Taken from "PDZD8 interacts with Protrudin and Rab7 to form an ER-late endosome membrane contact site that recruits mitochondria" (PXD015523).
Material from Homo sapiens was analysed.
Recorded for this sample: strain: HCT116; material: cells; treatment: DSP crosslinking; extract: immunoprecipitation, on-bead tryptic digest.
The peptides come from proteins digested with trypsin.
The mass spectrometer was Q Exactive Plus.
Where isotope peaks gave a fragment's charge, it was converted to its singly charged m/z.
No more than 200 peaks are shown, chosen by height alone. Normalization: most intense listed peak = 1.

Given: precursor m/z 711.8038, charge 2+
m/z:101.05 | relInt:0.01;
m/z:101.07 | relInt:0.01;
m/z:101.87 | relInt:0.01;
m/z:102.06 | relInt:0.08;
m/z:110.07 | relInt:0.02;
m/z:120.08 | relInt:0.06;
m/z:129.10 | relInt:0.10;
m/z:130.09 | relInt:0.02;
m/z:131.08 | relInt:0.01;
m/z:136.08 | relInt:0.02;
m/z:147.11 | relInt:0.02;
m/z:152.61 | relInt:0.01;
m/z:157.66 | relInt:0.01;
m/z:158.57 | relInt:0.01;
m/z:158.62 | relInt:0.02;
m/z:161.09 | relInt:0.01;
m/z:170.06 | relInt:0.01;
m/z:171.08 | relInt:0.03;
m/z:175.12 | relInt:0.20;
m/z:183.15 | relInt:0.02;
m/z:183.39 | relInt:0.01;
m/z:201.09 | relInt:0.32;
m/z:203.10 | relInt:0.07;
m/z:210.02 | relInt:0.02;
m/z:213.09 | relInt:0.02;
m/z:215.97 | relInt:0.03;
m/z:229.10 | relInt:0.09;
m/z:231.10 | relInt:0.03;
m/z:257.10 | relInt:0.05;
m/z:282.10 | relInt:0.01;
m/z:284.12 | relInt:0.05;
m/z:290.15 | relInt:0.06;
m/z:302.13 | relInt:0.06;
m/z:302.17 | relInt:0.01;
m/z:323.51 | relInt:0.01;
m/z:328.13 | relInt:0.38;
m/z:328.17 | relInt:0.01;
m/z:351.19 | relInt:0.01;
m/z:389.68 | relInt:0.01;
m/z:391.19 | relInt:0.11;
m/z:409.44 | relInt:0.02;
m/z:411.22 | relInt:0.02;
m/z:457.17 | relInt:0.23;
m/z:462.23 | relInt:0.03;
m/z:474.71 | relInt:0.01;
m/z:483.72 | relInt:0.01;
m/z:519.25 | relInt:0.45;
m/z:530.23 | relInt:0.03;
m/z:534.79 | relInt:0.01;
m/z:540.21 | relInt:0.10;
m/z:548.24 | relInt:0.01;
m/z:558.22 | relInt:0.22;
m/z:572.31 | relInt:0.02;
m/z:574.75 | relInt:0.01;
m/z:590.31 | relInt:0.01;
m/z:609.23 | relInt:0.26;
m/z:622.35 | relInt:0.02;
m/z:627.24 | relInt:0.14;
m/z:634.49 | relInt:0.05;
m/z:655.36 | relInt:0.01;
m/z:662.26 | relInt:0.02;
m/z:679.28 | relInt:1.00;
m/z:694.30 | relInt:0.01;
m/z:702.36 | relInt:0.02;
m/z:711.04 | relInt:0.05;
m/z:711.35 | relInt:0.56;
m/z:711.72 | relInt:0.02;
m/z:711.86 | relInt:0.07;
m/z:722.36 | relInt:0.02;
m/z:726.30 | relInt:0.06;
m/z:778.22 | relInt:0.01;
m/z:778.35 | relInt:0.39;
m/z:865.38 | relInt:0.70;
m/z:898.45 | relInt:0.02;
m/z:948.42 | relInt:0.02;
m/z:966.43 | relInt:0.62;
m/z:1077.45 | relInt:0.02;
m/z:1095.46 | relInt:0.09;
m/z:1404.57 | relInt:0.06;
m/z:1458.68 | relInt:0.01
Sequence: C[Pyro-carbamidomethyl]LAETSVC[Carbamidomethyl]GATDR
Assignment confidence: 75%
What each peak is: 175.12 [y1]; 290.15 [y2]; 391.19 [y3]; 462.23 [y4]; 519.25 [y5]; 679.28 [y6]; 778.35 [y7]; 389.68 [y7^2+]; 865.38 [y8]; 966.43 [y9]; 483.72 [y9^2+]; 548.24 [y10^2+]; 257.10 [b2]; 328.13 [b3]; 457.17 [b4]; 558.22 [b5]; 662.26 [y6-NH3]; 948.42 [y9-H2O]; 474.71 [y9-H2O^2+]; 1077.45 [y10-H2O]; 574.75 [y11-H2O^2+]; 540.21 [b5-H2O]; 627.24 [b6-H2O]; 229.10 [a2]; 530.23 [a5]; 201.09 [int AE]; 203.10 [int ET-CO]; 213.09 [int ET-H2O]; 231.10 [int ET]; 284.12 [int AET-H2O]; 302.13 [int AET]; 102.06 [imm. E]